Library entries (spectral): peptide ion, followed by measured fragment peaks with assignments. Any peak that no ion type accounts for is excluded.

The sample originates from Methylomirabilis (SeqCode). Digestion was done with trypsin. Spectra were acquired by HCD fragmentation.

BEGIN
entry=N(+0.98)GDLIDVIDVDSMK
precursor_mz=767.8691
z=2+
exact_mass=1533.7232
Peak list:
m_z 145.060 | rel 56 | id a2
m_z 147.112 | rel 88 | id y1
m_z 173.055 | rel 176 | id b2
m_z 187.107 | rel 77 | id int. DV-CO
m_z 201.124 | rel 81 | id int. DL-CO
m_z 215.102 | rel 144 | id int. DV
m_z 229.118 | rel 137 | id int. DL
m_z 270.072 | rel 43 | id b3-H2O
m_z 278.153 | rel 62 | id y2
m_z 288.082 | rel 1000 | id b3
m_z 328.187 | rel 133 | id int. IDV
m_z 365.185 | rel 173 | id y3
m_z 373.171 | rel 353 | id a4
m_z 401.167 | rel 295 | id b4
m_z 443.214 | rel 158 | id int. DVID
m_z 480.213 | rel 206 | id y4
m_z 486.255 | rel 96 | id a5
m_z 514.250 | rel 35 | id b5
m_z 579.282 | rel 152 | id y5
m_z 629.283 | rel 45 | id b6
m_z 694.309 | rel 207 | id y6
m_z 807.392 | rel 180 | id y7
m_z 906.462 | rel 72 | id y8
m_z 1021.487 | rel 336 | id y9
m_z 1134.574 | rel 99 | id y10
END
Est. probability: 0.98

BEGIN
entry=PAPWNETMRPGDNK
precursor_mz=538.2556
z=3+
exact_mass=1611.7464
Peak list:
m_z 129.102 | rel 264 | id y1-H2O
m_z 141.102 | rel 1000 | id a2
m_z 147.112 | rel 191 | id y1
m_z 159.091 | rel 359 | id W immonium
m_z 169.097 | rel 416 | id b2
m_z 256.144 | rel 536 | id int. PW-CO
m_z 261.155 | rel 406 | id y2
m_z 284.139 | rel 434 | id int. PW
m_z 398.183 | rel 136 | id int. PWN
m_z 581.267 | rel 153 | id y10++
m_z 665.796 | rel 134 | id y11-NH3++
m_z 674.307 | rel 151 | id y11++
m_z 722.836 | rel 166 | id y12++
m_z 918.442 | rel 219 | id y8
m_z 1047.491 | rel 209 | id y9
m_z 1161.532 | rel 449 | id y10
m_z 1347.614 | rel 148 | id y11
END
Est. probability: 0.99